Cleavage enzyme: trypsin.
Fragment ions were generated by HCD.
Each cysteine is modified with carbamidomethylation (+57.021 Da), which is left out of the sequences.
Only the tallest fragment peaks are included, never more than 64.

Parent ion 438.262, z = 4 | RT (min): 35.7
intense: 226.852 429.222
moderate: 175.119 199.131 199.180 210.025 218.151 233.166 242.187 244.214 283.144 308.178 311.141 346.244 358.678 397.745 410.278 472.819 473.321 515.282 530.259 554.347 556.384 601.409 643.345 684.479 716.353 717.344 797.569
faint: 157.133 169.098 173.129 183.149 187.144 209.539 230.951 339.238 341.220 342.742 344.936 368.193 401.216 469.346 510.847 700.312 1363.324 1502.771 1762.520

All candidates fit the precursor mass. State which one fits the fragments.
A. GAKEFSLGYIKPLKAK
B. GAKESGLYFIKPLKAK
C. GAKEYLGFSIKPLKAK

B. Number of matched b and y ions: 6 for A, 10 for B and 6 for C.

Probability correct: 99%
Peak labels:
  218.151 y2
  346.244 y3
  556.384 y5
  684.479 y6
  342.742 y6++
  797.569 y7
  472.819 y8++
  554.347 y9++
  530.259 b6
  643.345 b7
  368.193 b4-H2O
  339.238 int(IKP)
  410.278 int(PLKA)